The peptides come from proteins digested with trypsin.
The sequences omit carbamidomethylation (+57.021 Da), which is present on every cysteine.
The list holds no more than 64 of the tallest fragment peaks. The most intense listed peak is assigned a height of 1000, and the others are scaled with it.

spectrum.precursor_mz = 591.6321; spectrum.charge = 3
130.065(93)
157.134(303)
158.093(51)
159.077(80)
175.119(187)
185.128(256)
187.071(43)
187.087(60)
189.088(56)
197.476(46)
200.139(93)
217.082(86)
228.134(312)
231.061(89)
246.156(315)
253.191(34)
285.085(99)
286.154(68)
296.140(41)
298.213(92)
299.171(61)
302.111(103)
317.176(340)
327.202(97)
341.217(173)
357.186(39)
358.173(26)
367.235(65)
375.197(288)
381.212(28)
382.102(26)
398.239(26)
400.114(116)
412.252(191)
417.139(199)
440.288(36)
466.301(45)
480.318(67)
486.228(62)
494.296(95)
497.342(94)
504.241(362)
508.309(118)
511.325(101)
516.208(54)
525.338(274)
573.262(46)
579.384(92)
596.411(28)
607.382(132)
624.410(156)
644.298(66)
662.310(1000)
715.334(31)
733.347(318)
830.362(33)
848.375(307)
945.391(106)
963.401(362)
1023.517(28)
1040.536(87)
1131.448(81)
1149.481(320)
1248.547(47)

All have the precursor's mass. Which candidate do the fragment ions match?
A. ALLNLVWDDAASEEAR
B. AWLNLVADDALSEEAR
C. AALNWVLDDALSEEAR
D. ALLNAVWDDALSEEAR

The answer is A, ALLNLVWDDAASEEAR.

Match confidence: 0.99
Peak annotations: 157.134 = a2, 158.093 = y1-17, 159.077 = internal AS, 175.119 = y1, 185.128 = b2, 187.071 = internal DA, 189.088 = internal SE-28, 200.139 = internal LN-28, 217.082 = internal SE, 228.134 = internal LN, 231.061 = internal DD, 246.156 = y2, 286.154 = internal VW, 296.140 = y5^2, 298.213 = b3, 302.111 = internal WD, 327.202 = internal NLV, 341.217 = internal LLN, 357.186 = y3-18, 358.173 = y3-17, 375.197 = y3, 412.252 = b4, 417.139 = internal WDD, 440.288 = internal LNLV, 486.228 = y4-18, 497.342 = a5, 504.241 = y4, 508.309 = b5-17, 516.208 = internal VWDD, 525.338 = b5, 573.262 = y5-18, 596.411 = a6, 607.382 = b6-17, 624.410 = b6, 644.298 = y6-18, 662.310 = y6, 715.334 = y7-18, 733.347 = y7, 830.362 = y8-18, 848.375 = y8, 945.391 = y9-18, 963.401 = y9, 1023.517 = b9-17, 1040.536 = b9, 1149.481 = y10, 1248.547 = y11